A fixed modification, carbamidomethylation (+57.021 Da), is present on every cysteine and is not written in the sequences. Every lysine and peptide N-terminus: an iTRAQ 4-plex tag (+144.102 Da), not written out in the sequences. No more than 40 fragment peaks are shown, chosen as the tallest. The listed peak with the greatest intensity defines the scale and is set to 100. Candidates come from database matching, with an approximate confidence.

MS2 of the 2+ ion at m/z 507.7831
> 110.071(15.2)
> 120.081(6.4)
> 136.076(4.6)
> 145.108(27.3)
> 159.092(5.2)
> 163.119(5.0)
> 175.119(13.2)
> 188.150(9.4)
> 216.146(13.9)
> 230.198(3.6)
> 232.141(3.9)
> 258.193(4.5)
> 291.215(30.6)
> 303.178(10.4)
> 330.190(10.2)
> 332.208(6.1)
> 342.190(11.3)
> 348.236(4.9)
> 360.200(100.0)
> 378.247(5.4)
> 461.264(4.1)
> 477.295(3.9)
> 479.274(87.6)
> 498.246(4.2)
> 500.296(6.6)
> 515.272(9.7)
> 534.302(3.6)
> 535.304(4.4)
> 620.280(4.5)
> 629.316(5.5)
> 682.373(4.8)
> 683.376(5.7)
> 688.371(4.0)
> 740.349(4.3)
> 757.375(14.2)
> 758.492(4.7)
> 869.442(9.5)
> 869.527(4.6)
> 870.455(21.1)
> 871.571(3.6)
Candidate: IQNPWGR 90%
Molecular formula: C43[13C]3H71N14[15N]O11
Calculated mass: 1013.5528 Da
Share of listed intensity explained: 20%
Bond coverage: 5 of 6
Taxon: Mus musculus
Annotated peaks: {"145.108": "intact tag", "757.375": "y6", "175.119": "y1", "515.272": "y4", "500.296": "b3", "629.316": "y5", "159.092": "imm. W", "258.193": "b1", "740.349": "y6-NH3", "498.246": "y4-NH3", "232.141": "y2", "230.198": "a1"}

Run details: The specimen is from Mus musculus. Experimental condition: material: sperm; itraq mix: Cmtm4 knockout and wild type. The proteins were cleaved with trypsin. MS used: Q Exactive.